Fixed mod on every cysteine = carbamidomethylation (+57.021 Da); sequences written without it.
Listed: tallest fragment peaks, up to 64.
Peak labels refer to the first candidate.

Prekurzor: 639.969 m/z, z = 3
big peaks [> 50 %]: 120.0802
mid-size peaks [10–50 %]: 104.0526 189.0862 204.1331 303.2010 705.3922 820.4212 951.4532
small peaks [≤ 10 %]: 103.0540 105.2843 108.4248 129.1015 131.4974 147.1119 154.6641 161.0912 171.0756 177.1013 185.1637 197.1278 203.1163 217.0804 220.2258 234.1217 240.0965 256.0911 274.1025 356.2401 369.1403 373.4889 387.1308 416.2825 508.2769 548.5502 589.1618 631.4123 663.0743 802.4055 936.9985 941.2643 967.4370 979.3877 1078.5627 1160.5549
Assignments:
147.1119  y1+ +K
204.1331  y2+ +G
303.2010  y3+ +V
416.2825  y4+ +I
705.3922  y7+ +GTM
820.4212  y8+ +D
951.4532  y9+ +M
189.0862  b2+ +TS
967.4370  b9+
129.1015  y1-H2O+
802.4055  y8-H2O+
171.0756  b2-H2O+
161.0912  a2+
217.0804  int SE
256.0911  int DGT-H2O
274.1025  int DGT
104.0526  immonium M
120.0802  immonium F
Possible peptides:
  TSSELTSNFMDGTMIVGK | fairly confident, 90%
PTMs: none
Calculated mass: 1916.8860 Da
Matched intensity: 74%
Backbone bonds with an ion: 8 of 17
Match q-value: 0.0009
From protein: C-type lectin domain-containing protein (Bm5701, A0A4E9ETD3)
Location: 186-203
Neutral mass: 1916.885 Da
Order not shown by the fragments: T1-S2, S3-F9, G12-M14

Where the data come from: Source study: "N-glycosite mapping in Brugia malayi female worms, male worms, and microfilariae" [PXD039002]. The origin of the sample is Brugia malayi. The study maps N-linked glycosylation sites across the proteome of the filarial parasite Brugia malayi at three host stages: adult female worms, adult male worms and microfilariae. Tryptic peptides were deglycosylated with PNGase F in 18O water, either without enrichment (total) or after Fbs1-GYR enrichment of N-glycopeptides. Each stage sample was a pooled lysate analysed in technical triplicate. Protease: trypsin. How were the spectra acquired? On Q Exactive, using HCD.